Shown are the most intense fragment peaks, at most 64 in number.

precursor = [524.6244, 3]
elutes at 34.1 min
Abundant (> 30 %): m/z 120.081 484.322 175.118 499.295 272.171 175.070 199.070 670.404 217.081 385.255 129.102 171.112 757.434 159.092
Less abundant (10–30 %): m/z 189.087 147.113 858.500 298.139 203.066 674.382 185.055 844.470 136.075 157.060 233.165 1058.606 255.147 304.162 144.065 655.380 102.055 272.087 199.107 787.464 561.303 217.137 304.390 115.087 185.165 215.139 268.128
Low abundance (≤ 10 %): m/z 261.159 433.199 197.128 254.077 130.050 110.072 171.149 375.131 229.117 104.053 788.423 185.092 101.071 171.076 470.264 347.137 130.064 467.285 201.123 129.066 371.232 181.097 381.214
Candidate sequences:
  DSIPTSLALLKEER - high, 99%
Chemical formula: C68H118N18O24
Monoisotopic mass: 1570.8566 Da
Mass error: -3.3 ppm
Intensity explained: 23%
What each peak is: 102.06 E immonium; 175.07 a2; 175.12 y1; 185.06 b2-H2O; 203.07 b2; 298.14 b3-H2O; 304.16 y2; 433.20 y3; 561.30 y4; 674.38 y5; 787.46 y6; 858.50 y7; 1058.61 y9

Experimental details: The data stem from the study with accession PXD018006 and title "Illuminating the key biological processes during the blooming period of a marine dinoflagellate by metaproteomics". Derived from Prorocentrum donghaiense. Sample details: material: cells (field phytoplankton); setting: coastal sea, dinoflagellate bloom area; extract: tryptic peptides, high-pH reversed-phase fraction. The enzyme used for digestion was trypsin. Tandem mass spectra were obtained on Q Exactive HF by means of HCD fragmentation.